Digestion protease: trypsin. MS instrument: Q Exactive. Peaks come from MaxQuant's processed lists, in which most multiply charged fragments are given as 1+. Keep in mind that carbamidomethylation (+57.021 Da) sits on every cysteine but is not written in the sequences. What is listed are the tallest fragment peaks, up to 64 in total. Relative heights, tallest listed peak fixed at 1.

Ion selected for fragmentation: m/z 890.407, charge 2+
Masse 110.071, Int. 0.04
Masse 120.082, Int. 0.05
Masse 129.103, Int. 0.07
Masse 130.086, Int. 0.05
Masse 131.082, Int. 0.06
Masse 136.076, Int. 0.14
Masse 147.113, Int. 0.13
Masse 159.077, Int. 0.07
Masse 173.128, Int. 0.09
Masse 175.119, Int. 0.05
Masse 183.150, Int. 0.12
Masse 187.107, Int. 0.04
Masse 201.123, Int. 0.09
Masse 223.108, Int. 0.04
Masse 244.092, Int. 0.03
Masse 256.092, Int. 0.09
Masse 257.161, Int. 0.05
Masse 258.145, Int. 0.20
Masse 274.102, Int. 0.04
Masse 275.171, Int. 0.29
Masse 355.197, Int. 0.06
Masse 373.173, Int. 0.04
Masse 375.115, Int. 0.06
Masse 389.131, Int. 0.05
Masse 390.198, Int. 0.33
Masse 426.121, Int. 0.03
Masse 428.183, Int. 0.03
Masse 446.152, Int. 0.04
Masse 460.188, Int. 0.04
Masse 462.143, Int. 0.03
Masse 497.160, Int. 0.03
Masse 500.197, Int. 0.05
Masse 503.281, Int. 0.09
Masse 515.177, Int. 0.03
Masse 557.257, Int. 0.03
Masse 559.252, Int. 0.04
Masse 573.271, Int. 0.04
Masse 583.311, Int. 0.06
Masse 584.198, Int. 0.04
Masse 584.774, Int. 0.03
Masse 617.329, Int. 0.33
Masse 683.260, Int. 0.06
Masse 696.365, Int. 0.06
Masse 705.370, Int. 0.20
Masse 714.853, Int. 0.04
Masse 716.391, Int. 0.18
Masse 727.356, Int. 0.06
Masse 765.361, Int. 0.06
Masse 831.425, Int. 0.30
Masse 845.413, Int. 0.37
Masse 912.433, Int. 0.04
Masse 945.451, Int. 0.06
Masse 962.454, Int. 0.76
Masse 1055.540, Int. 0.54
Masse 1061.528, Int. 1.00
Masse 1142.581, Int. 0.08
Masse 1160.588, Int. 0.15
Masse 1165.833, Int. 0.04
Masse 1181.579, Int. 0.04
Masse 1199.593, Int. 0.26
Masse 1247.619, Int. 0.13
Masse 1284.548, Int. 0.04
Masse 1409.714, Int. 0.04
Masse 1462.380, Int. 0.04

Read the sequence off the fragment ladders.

Precursor record: m/z 890.407 | charge 2+ | neutral mass 1778.799 Da.

Here is the y series, read from the C-terminus and starting from water plus a proton (19.018):
y1 147.113: +128.095 = K
y2 275.171: +128.058 = Q
y3 390.198: +115.027 = D
y4 503.281: +113.083 = L/I
y5 617.329: +114.048 = N
y6 716.391: +99.062 = V
y7 831.425: +115.034 = D
y8 962.454: +131.029 = M
y9 1061.528: +99.074 = V
y10 1160.588: +99.060 = V
y11 1247.619: +87.031 = S
Subtracting the last y ion from MH+: 532.19 = an open gap

b series | from N-terminus | start H+ (1.007):
b2 159.077: +158.070 = a gap that may be A + S, or G + T (this step gives no order)
b3 274.102: +115.025 = D
b4 389.131: +115.029 = D
b5 446.152: +57.021 = G

From b 446.152, y 1247.619 and the neutral mass: 87.04 = S

Putting the steps together: <gap 158.070>DDGSSVVMDVNLDQK. This is not a full sequence. I and L are not distinguished.

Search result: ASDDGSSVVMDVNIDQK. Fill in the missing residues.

Gap 158.070 -> AS (158.069)
The peptide's calculated mass is 1778.799 Da.

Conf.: high
Peak assignments: y_1-H2O (129.103), y_1-NH3 (130.086), a_2 (131.082), y_1 (147.113), b_2 (159.077), SV internal (187.107), DQ internal (244.092), b_3-H2O (256.092), y_2-H2O (257.161), y_2-NH3 (258.145), b_3 (274.102), y_2 (275.171), y_3-NH3 (373.173), SDDG internal (375.115), b_4 (389.131), y_3 (390.198), b_5 (446.152), MDVN internal (460.188), y_4 (503.281), b_6-H2O (515.177), y_5 (617.329), y_6 (716.391), y_7 (831.425), y_8 (962.454), y_9 (1061.528), y_10-H2O (1142.581), y_10 (1160.588), y_11 (1247.619)